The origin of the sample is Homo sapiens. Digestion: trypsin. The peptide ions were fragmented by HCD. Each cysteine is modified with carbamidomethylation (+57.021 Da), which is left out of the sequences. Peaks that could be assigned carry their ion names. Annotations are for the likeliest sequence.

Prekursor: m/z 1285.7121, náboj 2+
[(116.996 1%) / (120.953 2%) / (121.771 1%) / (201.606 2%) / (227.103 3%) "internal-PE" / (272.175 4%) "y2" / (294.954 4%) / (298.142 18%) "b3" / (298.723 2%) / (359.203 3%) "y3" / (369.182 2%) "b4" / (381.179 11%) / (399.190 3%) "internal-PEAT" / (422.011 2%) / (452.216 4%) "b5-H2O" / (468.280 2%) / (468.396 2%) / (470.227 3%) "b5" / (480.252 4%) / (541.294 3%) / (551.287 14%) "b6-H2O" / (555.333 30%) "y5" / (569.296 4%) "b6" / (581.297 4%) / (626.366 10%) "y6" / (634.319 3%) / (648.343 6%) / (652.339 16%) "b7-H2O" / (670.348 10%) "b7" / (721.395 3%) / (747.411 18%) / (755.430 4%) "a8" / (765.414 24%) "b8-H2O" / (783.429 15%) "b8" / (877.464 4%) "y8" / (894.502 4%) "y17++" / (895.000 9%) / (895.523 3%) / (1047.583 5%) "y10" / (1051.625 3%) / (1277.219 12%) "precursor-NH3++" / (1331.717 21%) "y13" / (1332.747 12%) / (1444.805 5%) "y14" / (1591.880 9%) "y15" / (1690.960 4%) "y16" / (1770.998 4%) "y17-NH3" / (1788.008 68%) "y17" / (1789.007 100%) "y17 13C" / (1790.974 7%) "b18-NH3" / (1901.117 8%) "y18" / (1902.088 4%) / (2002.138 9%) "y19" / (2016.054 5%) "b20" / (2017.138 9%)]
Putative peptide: APEATVTLPVFIGNIAVNHAPVSPR, probability 99%
Calculated mass: 2569.4017 Da
Precursor mass error: +3.1 ppm
Protein: Arrestin domain-containing protein 1 (ARRDC1, Q8N5I2)
Position in protein: 270-294
Organism: Homo sapiens
Order not shown by the fragments: A1-E3, G13-I15, A16-V17, N18-H19, P21-V22, P24-R25